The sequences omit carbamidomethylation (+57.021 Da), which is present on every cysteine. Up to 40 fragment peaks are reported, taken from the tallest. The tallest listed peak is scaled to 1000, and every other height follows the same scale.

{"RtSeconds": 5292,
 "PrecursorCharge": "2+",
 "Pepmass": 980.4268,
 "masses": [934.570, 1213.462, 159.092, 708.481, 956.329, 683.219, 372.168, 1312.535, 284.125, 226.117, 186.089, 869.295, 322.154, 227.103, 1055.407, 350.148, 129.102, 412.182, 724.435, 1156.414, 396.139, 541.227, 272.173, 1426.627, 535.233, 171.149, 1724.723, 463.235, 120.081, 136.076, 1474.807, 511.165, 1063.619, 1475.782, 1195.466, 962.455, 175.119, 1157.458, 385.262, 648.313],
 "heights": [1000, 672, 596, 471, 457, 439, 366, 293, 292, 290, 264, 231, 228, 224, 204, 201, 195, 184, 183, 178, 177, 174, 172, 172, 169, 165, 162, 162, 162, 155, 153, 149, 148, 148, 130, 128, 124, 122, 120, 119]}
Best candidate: unassigned
Observed mass: 1958.839 Da

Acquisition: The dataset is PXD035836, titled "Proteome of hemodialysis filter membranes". In terms of species, the sample is from Homo sapiens. Proteins were digested with trypsin. Peptide fragmentation: HCD.